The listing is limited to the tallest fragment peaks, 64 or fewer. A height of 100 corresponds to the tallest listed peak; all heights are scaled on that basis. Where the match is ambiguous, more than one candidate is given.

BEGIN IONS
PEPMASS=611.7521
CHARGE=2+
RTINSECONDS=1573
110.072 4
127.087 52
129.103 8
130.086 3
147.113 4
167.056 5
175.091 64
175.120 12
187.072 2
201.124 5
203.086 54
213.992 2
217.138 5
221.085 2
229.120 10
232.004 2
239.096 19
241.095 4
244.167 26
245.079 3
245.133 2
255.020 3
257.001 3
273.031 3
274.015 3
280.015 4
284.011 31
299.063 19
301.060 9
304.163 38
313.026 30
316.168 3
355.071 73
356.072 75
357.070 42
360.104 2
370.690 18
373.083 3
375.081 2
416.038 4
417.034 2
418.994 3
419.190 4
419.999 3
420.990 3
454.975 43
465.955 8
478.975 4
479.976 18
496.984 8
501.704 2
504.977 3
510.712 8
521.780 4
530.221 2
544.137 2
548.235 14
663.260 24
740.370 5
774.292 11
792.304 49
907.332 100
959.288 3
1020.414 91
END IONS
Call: AMLDEDEDER
Estimated confidence: 0.99
Molecular formula: C47H75N13O23S
Precursor mass error: +6.3 ppm
Share of listed intensity explained: 47%
Protein match: Ubiquitin-associated domain-containing protein 1 (UBAC1, Q9BSL1)
Protein's organism: Homo sapiens
Order not fixed by the main ion series: A1-M2
Assigned peaks:
175.091	a2
175.120	y1
201.124	int LD-CO
203.086	b2
217.138	int ML-CO
229.120	int LD
245.079	int DE
245.133	int ML
304.163	y2
316.168	b3
360.104	int DED
419.190	y3
501.704	y8-H2O++
510.712	y8++
530.221	y4-H2O
548.235	y4
663.260	y5
774.292	y6-H2O
792.304	y6
907.332	y7
1020.414	y8

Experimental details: organism=Homo sapiens. Fragmented using HCD.